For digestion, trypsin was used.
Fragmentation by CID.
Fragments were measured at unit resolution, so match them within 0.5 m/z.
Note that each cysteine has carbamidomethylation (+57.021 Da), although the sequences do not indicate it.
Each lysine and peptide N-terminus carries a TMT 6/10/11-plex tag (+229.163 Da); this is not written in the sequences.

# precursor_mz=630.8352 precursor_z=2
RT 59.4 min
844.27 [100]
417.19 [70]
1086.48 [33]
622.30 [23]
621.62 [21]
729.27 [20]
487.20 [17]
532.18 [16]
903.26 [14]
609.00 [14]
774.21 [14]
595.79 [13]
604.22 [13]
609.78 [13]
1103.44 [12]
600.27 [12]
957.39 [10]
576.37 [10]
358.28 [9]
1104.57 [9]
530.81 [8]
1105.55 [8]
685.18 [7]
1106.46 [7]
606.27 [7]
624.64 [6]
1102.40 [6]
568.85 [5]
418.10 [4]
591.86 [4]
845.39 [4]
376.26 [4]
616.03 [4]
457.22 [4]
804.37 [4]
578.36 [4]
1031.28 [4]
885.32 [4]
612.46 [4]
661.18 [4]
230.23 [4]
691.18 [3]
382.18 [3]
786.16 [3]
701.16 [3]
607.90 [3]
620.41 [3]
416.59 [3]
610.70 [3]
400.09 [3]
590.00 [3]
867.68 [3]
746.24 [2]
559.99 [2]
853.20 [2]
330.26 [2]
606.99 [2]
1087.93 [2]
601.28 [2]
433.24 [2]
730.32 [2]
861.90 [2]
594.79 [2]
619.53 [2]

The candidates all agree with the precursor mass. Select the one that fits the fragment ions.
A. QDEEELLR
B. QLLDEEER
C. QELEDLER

QELEDLER, candidate C. The counts of b and y ions that match are 5 for A, 5 for B and 12 for C.

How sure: 99%
Fragment matches:
* 417.19 = y3
* 532.18 = y4
* 661.18 = y5
* 774.21 = y6
* 903.26 = y7
* 358.28 = b1
* 487.20 = b2
* 600.27 = b3
* 729.27 = b4
* 844.27 = b5
* 957.39 = b6
* 1086.48 = b7
* 400.09 = y3-NH3
* 885.32 = y7-H2O
* 330.26 = a1
* 621.62 = precursor-H2O++
* 418.10 = y3 iso1
* 601.28 = b3 iso1
* 730.32 = b4 iso1
* 845.39 = b5 iso1